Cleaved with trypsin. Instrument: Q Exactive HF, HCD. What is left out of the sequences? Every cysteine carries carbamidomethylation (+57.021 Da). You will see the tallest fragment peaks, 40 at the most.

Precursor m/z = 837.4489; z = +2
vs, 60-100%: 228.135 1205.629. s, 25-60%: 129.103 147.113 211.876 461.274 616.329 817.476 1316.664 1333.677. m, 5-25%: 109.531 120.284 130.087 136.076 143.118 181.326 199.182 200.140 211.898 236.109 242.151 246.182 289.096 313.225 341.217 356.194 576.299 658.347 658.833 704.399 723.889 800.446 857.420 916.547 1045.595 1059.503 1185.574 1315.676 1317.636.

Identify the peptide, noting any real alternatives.
1) GGIIQCEVLKDNTVK (prob. 99%)

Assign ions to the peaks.
147.113  y1
246.182  y2
461.274  y4
576.299  y5
704.399  y6
817.476  y7
916.547  y8
1045.595  y9
1205.629  y10
1333.677  y11
723.889  y12++
228.135  b3
341.217  b4
857.420  b8
129.103  y1-H2O
130.087  y1-NH3
800.446  y7-NH3
1315.676  y11-H2O
1316.664  y11-NH3
658.347  y11-H2O++
658.833  y11-NH3++
200.140  a3
313.225  a4
242.151  internal IQ
289.096  internal QC

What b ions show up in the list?
b3, b4 and b8.

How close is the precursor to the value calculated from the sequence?
Theoretical m/z = 837.4482, thus error = +0.9 ppm.